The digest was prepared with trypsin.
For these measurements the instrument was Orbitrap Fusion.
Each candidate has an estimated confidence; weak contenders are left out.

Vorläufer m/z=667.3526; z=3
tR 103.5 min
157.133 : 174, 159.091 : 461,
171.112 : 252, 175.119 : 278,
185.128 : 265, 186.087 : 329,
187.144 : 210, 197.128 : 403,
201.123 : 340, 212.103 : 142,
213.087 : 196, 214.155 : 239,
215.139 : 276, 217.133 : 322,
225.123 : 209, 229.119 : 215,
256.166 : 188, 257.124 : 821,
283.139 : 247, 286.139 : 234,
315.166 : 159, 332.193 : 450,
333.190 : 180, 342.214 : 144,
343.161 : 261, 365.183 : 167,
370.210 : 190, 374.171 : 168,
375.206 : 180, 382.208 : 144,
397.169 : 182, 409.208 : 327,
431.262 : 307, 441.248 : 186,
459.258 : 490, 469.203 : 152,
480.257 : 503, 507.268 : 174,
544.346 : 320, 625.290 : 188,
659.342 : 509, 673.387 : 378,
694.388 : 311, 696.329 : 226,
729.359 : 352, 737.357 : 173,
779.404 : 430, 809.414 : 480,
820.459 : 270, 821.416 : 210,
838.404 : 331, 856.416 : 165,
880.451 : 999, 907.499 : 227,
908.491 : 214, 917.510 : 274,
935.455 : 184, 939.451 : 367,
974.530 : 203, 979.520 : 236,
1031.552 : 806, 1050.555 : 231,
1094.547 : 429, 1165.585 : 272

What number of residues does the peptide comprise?
A total of 21 residues.

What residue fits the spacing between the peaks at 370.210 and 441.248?
The two peaks differ by 71.038; this matches alanine (A), residue mass 71.037.

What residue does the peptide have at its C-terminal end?
K, lysine.

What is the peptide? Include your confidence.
{"AGQIAGGAETIGGPFELVNAK": 0.99}

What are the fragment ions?
m/z 186.087: internal AGG
m/z 201.123: y2-NH3
m/z 212.103: internal GGP
m/z 257.124: b3
m/z 315.166: y3-NH3
m/z 332.193: y3
m/z 342.214: a4
m/z 370.210: b4
m/z 374.171: internal PFE
m/z 431.262: y4
m/z 441.248: b5
m/z 459.258: y8++
m/z 480.257: b6-H2O
m/z 544.346: y5
m/z 673.387: y6
m/z 737.357: b9-H2O
m/z 820.459: y7
m/z 838.404: b10-H2O
m/z 856.416: b10
m/z 917.510: y8
m/z 974.530: y9
m/z 1031.552: y10